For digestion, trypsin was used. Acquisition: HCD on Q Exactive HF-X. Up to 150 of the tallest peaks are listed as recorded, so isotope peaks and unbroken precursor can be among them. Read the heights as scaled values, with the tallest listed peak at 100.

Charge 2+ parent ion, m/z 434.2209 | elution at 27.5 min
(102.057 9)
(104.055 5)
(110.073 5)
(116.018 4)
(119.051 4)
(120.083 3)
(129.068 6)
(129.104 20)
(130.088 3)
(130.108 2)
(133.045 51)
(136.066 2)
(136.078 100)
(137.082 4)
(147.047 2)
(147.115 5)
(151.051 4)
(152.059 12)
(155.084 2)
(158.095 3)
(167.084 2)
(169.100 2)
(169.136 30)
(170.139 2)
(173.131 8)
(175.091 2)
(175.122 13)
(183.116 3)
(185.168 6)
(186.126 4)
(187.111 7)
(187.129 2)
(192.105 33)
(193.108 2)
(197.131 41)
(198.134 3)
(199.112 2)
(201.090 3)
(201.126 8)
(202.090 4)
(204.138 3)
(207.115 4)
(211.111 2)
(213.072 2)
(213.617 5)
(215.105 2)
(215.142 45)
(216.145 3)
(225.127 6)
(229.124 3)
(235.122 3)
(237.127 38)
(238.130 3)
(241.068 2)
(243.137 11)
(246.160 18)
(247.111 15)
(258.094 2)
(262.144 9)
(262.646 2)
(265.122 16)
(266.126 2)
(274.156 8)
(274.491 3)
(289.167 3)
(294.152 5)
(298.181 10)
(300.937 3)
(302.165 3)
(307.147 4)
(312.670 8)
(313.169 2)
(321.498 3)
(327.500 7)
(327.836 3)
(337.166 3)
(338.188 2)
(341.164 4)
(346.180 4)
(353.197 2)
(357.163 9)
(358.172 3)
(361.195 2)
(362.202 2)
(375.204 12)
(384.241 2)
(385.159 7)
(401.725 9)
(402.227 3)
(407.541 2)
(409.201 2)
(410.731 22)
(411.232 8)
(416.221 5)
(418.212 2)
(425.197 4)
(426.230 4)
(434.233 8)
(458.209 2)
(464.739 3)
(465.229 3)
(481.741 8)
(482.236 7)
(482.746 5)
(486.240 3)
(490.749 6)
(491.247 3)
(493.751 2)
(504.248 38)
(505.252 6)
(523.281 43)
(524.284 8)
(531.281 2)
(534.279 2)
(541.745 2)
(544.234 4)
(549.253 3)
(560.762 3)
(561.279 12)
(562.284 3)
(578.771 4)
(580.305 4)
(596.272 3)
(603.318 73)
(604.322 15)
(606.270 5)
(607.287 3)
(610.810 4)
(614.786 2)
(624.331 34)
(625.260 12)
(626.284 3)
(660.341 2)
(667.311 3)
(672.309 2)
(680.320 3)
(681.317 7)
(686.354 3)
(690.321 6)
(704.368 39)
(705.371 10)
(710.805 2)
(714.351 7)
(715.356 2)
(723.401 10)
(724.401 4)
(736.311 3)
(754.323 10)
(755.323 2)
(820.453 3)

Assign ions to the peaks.
102.057 imm. E; 136.078 imm. Y; 137.082 imm. Y isotope; 158.095 y1-NH3; 175.122 y1; 237.127 a2; 238.130 a2 isotope; 246.160 y2; 247.111 b2-H2O; 265.122 b2; 266.126 b2 isotope; 302.165 y5^2; 346.180 b3-H2O; 375.204 y3; 486.240 y4-H2O; 504.248 y4; 505.252 y4 isotope; 603.318 y5; 604.322 y5 isotope; 686.354 y6-H2O; 704.368 y6; 705.371 y6 isotope

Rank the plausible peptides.
YTVEEAR (99%)

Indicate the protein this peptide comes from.
DNA-directed RNA polymerase subunit beta (rpoB, A0AAW8RC42, Carnobacterium divergens), residues 79 to 85; number of other genes with the same peptide: 1.

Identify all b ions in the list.
b2.